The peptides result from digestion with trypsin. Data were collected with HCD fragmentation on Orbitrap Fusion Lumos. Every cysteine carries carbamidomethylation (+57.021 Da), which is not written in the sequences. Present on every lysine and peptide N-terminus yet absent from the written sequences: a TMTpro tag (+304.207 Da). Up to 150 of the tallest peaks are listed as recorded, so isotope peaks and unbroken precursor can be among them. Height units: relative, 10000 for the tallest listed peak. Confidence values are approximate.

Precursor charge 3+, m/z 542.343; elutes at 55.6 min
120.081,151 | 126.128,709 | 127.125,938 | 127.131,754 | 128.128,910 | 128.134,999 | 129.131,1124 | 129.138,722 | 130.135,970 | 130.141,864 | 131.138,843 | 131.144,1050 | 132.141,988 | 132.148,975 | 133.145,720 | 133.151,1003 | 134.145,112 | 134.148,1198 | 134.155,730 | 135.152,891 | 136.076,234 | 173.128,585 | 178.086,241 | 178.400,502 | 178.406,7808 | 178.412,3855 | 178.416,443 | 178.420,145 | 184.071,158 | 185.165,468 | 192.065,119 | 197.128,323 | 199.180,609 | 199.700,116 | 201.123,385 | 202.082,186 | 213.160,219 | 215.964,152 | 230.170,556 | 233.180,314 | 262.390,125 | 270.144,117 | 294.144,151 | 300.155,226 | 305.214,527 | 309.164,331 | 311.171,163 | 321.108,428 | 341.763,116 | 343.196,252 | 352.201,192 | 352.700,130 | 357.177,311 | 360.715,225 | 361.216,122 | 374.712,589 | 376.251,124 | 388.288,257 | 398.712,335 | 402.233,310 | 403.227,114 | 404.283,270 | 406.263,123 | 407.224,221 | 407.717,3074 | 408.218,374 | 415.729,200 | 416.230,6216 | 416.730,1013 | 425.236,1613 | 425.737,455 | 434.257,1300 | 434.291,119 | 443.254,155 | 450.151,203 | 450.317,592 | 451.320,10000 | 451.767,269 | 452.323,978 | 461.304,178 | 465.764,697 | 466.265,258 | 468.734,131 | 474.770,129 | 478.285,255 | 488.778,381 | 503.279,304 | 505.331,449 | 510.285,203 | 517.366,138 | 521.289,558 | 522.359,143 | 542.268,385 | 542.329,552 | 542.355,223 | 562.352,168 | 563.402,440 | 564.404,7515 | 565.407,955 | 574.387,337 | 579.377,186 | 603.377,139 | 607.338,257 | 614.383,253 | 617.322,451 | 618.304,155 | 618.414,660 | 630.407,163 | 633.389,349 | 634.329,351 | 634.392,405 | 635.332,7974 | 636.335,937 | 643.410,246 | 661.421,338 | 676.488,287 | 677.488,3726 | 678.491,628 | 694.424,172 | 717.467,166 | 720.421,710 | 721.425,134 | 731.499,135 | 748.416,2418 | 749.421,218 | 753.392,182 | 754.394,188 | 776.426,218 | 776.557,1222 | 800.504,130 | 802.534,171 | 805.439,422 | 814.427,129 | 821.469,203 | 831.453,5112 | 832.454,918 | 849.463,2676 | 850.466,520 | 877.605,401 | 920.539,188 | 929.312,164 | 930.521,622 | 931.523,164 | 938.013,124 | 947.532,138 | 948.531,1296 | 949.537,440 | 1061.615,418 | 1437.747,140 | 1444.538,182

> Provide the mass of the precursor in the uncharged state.
1624.007 Da, found by subtracting 1.00728 from the m/z and multiplying the difference by 3.

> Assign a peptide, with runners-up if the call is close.
ESNITVLIK (0.99)

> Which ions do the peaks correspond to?
451.320 y1, 564.404 y2, 677.488 y3, 776.557 y4, 877.605 y5, 434.257 b1, 521.289 b2, 635.332 b3, 748.416 b4, 849.463 b5, 948.531 b6, 1061.615 b7, 434.291 y1-NH3, 503.279 b2-H2O, 617.322 b3-H2O, 618.304 b3-NH3, 831.453 b5-H2O, 930.521 b6-H2O, 406.263 a1, 607.338 a3, 720.421 a4, 821.469 a5, 920.539 a6, 173.128 int. TV-CO, 184.071 int. SN-H2O, 185.165 int. VL-CO, 201.123 int. TV, 202.082 int. SN, 213.160 int. VL, 305.214 tag ion, 126.128 reporter ion, 127.125 reporter ion, 127.131 reporter ion, 128.128 reporter ion, 128.134 reporter ion, 129.131 reporter ion, 129.138 reporter ion, 130.135 reporter ion, 130.141 reporter ion, 131.138 reporter ion, 131.144 reporter ion, 132.141 reporter ion, 132.148 reporter ion, 133.145 reporter ion, 133.151 reporter ion, 134.145 reporter ion, 134.148 reporter ion, 134.155 reporter ion, 135.152 reporter ion, 452.323 y1 iso1, 565.407 y2 iso1, 636.335 b3 iso1, 678.491 y3 iso1, 721.425 a4 iso1, 749.421 b4 iso1, 832.454 b5-H2O iso1, 850.466 b5 iso1, 931.523 b6-H2O iso1, 949.537 b6 iso1

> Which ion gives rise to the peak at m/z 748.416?
The peak at m/z 748.416 is the ion b4, which here means the first 4 residues (ESNI), charge 1+.

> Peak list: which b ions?
b1, b2, b3, b4, b5, b6 and b7.